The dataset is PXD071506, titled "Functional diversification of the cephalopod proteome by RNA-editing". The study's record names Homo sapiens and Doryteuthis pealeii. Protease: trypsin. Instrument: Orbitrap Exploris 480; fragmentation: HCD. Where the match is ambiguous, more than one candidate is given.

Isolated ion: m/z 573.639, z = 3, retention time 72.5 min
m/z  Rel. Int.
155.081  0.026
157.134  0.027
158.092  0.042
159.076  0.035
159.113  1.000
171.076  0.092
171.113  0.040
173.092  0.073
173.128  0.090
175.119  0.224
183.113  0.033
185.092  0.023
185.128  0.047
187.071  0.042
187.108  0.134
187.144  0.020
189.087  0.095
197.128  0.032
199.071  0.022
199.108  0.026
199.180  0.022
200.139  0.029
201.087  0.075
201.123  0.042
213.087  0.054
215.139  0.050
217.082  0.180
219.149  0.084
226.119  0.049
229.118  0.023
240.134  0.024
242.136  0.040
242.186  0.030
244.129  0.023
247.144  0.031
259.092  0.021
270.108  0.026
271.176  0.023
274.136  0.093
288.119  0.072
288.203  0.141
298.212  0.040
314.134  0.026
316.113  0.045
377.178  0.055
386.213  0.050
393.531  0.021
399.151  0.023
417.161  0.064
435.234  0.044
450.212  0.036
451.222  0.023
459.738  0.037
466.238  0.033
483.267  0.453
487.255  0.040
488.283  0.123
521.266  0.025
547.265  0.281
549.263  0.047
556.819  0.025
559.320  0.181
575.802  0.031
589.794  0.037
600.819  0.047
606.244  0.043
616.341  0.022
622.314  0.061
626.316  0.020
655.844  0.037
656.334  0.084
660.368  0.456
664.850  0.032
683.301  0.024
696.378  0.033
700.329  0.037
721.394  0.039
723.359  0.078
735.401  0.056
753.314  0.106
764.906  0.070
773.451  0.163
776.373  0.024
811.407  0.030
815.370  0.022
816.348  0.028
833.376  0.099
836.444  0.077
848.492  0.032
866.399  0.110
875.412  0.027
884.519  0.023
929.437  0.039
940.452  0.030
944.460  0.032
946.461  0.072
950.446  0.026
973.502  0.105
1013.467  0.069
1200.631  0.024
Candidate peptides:
#1 VFDKDGNGLITAAELR (very high)
Formula: C75H123N21O25 | Monoisotopic mass: 1717.8999 Da | Explained intensity: 25% | Neutral mass: 1717.895 Da | Stretches of unproven order: V1-F2, D3-G8, A13-E14
What each peak is: 158.09 y1-NH3; 175.12 y1; 219.15 a2; 226.12 internal TAA-H2O; 244.13 internal TAA; 247.14 b2; 271.18 y2-NH3; 288.20 y2; 488.28 y4; 559.32 y5; 660.37 y6; 773.45 y7; 815.37 b8-H2O; 816.35 b8-NH3; 833.38 b8; 929.44 b9-NH3; 946.46 b9